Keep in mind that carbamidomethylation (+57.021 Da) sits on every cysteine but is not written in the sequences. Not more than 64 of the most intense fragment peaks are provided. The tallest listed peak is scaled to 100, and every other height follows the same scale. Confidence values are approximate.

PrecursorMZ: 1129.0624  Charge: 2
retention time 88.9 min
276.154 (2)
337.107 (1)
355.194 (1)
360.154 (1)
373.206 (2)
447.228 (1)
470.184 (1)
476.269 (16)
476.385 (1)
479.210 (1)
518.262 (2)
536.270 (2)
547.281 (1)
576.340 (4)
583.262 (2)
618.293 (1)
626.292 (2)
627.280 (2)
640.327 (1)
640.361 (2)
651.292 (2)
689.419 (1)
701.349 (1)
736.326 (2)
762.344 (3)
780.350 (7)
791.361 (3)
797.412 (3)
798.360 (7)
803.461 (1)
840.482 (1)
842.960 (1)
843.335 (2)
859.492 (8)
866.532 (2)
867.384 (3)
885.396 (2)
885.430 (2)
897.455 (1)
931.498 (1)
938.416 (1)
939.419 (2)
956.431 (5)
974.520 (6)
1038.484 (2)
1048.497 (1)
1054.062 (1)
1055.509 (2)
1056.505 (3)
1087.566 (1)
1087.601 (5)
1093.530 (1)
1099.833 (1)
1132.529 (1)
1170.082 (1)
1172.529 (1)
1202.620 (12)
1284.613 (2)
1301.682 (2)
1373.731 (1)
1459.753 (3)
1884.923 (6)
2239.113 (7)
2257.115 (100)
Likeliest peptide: ATSIYDFSAVDIDGNLVSLEK [99%]
Modified residues: none
Precursor mass error: -2.6 ppm
Share of listed intensity explained: 74%
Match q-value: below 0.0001
From protein: Glutathione peroxidase (gpx4a, A0A8D0CNF0)
Position in protein: 27-47
Measured neutral mass: 2256.110 Da
Labelled peaks: [(276.154, "y2"), (355.194, "b4-H2O"), (373.206, "b4"), (476.269, "y4"), (479.210, "internal SIYD"), (518.262, "b5-H2O"), (536.270, "b5"), (651.292, "b6"), (780.350, "b7-H2O"), (798.360, "b7"), (859.492, "y8"), (867.384, "b8-H2O"), (885.396, "b8"), (938.416, "b9-H2O"), (956.431, "b9"), (974.520, "y9"), (1055.509, "b10"), (1087.601, "y10"), (1093.530, "y20^2"), (1202.620, "y11"), (1301.682, "y12"), (1459.753, "y14"), (1884.923, "y17"), (2257.115, "precursor")]

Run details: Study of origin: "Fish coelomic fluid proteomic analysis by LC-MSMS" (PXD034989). Enzyme: trypsin. Recorded on timsTOF Pro.